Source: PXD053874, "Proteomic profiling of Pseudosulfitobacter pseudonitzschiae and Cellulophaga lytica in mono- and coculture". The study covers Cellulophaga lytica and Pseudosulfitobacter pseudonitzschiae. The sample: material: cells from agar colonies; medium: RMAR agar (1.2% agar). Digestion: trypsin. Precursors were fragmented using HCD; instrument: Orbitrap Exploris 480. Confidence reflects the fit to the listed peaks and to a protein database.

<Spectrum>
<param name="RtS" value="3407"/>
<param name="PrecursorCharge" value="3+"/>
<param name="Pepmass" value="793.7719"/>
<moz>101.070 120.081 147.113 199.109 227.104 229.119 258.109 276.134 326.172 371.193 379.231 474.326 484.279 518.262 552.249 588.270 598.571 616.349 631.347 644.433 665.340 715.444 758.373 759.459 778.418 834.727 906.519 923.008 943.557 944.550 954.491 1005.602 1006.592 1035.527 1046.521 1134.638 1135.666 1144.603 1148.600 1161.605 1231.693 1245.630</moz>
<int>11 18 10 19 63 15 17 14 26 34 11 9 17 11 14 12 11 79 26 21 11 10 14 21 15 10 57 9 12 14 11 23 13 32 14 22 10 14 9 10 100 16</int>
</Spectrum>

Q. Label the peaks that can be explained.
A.
Imm-Q 101.07
Imm-F 120.08
y1 147.11
internal PE-CO 199.11
internal PE 227.10
internal EV 229.12
internal EQ 258.11
internal FQ 276.13
internal PEV 326.17
b3 371.19
y4 474.33
b4 484.28
internal EQLF 518.26
internal FFQE 552.25
internal PEVFD 588.27
y11(2+) 616.35
b5 631.35
y6 644.43
y7 759.46
b6 778.42
y8 906.52
y9 1005.60
b8 1035.53
y10 1134.64
b9 1148.60
y11 1231.69
b10 1245.63

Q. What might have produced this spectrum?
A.
  LEQLFFQEIPEVFDGLITIK: 99%

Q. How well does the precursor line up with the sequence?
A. theoretical_mz=793.7664; error=+6.9 ppm.

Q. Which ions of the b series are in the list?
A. b3, b4, b5, b6, b8, b9 and b10.

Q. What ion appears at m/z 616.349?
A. The ion y11(2+) accounts for m/z 616.349: the last 11 residues (PEVFDGLITIK), charge 2+.